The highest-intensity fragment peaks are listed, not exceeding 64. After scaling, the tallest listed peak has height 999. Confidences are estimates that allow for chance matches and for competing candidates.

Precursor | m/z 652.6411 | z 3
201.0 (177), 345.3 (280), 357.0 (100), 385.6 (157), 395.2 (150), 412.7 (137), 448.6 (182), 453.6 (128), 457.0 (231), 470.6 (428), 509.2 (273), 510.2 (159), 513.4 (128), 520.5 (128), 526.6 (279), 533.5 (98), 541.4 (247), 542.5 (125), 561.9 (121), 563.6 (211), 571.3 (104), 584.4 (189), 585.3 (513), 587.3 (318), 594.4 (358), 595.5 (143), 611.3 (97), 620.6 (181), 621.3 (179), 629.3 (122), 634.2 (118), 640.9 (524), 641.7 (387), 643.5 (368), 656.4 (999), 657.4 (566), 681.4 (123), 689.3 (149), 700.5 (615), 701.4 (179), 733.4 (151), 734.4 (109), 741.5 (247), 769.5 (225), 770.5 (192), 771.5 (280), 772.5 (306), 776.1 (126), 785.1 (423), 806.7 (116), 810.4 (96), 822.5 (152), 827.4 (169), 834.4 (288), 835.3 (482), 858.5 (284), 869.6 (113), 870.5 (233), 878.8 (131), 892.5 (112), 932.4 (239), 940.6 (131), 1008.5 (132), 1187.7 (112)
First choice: QGEHLDWGTYIFNYGR
Assignment confidence: 90%
Mods: none; Calculated monoisotopic mass: 1954.8962 Da; Bonds covered: 5 of 15; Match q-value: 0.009; Observed mass: 1954.901 Da
Ions assigned: 395.2 = y3, 509.2 = y4, 585.3 = b10-H2O++ or y14-H2O+++, 594.4 = b10++, 656.4 = y5, 657.4 = y5 isotope, 769.5 = y6, 772.5 = b13-H2O++, 932.4 = y7, 1187.7 = b10

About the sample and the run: Species: Cutibacterium granulosum DSM 20700. Protease for the digest: trypsin. Peptides were fragmented with CID and the spectra were recorded on Orbitrap Fusion Lumos. Expect fragment mass errors of up to 0.5 m/z.